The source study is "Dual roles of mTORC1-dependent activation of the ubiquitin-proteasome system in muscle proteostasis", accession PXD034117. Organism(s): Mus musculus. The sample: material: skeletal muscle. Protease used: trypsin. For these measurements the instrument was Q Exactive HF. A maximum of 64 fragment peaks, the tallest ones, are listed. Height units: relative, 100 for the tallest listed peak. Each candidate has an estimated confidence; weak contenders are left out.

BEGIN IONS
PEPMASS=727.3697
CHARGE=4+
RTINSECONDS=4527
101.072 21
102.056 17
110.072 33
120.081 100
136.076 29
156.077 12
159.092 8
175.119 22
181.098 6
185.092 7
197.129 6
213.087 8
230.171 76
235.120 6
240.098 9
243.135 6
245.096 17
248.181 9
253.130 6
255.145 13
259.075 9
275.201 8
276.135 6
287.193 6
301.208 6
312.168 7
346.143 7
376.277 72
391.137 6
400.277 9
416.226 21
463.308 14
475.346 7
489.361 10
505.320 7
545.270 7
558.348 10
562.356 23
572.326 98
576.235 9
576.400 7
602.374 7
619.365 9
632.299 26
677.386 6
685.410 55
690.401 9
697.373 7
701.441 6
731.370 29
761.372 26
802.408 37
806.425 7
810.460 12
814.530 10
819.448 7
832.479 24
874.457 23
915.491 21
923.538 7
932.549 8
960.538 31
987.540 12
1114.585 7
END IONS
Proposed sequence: [TMT6plex]-GLGDIFQPM[Oxidation]TTEEQAQLAVSESGPR
Probability: 0.99
Modified residues: a TMT 6/10/11-plex tag on the N-terminus and oxidation on M9 | Chemical formula: C121[13C]4H201N32[15N]O44S | Monoisotopic mass: 2905.4330 Da | Precursor mass error: +5.7 ppm | Explained intensity: 59% | Bonds covered: 14 of 24 | Protein: Perilipin-4 (Plin4, O88492) | Residues: 1191-1215
Interpreted peaks: 101.072 [Q immonium] | 102.056 [E immonium] | 120.081 [F immonium] | 175.119 [y1] | 230.171 [intact tag] | 245.096 [internal PM[Oxidation]] | 255.145 [y2-NH3] | 276.135 [internal FQ] | 287.193 [b1] | 312.168 [y3-NH3] | 346.143 [internal PM[Oxidation]T] | 400.277 [b2] | 416.226 [y4] | 545.270 [y5] | 572.326 [b4] | 576.235 [internal PM[Oxidation]TTE] | 632.299 [y6] | 685.410 [b5] | 731.370 [y7] | 802.408 [y8] | 832.479 [b6] | 915.491 [y9] | 932.549 [a7] | 960.538 [b7] | 1114.585 [y11]